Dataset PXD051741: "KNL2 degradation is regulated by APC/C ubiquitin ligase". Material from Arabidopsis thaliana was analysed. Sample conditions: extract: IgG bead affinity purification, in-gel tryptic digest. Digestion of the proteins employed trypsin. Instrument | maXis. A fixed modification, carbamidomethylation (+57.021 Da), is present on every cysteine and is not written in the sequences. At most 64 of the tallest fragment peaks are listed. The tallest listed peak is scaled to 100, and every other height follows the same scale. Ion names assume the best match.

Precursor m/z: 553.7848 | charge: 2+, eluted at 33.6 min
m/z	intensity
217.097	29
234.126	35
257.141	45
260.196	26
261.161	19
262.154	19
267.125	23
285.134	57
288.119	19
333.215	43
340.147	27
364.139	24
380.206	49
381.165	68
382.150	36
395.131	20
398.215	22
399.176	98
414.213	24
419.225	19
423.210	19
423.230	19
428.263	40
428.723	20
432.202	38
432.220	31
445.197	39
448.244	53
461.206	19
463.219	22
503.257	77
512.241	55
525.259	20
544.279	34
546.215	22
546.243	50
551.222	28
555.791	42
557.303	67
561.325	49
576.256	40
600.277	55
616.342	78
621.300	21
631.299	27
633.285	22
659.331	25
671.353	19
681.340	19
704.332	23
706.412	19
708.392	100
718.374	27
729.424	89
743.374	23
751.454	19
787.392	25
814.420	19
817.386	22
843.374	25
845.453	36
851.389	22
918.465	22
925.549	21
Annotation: a2 at 234.126; y3 at 333.215; b3-H2O at 381.165; b3-NH3 at 382.150; b3 at 399.176; y7²⁺ at 423.230; internal-FHF at 432.202; y4 at 448.244; internal-FIDS at 463.219; b4 at 546.243; y5 at 561.325; b5 at 659.331; y6 at 708.392; b7-H2O at 843.374; y7 at 845.453
Candidates:
#1 NFHFIDSVK - secure, 99%
PTMs: none; Monoisotopic mass: 1105.5556 Da; Precursor error: -0.5 ppm; Observed mass: 1105.555 Da